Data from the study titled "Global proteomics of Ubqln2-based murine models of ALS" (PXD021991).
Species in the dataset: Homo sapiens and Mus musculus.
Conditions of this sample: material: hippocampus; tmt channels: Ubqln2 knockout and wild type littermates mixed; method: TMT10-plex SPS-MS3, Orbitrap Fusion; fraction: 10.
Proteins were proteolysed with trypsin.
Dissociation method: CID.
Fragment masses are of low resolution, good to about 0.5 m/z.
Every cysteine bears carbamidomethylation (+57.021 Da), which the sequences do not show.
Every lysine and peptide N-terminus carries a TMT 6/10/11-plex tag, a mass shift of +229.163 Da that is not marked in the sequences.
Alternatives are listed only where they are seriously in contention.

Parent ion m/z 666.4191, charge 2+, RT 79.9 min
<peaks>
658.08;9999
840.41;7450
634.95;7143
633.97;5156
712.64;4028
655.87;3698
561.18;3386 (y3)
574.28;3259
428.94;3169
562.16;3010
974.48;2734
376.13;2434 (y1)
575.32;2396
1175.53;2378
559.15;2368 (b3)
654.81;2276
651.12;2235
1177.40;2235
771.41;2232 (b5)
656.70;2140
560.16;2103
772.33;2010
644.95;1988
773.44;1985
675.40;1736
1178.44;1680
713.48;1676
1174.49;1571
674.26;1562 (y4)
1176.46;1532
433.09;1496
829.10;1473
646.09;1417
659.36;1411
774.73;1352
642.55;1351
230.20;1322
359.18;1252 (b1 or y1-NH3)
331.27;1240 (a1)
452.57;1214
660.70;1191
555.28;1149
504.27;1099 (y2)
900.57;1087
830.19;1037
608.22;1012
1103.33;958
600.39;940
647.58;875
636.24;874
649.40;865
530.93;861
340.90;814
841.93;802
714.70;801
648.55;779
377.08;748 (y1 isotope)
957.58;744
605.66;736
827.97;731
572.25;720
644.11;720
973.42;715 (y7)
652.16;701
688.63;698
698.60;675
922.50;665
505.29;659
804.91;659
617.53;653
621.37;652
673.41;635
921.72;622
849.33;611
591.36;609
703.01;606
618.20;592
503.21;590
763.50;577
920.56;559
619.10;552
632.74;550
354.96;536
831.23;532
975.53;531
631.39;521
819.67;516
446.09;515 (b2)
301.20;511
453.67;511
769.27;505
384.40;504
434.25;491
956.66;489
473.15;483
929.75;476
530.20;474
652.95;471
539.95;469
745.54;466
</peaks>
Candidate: ESLVLGQK
Est. probability: 0.99
PTMs: only the fixed ones
Chemical formula: C54[13C]8H108N12[15N]2O17
Matched intensity: 12%
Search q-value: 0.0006
Source protein: Zinc finger FYVE domain-containing protein 16 (Zfyve16, Q80U44)
Residues: 721-728
Species: Mus musculus
Precursor neutral mass: 1330.824 Da
Order taken from the database: none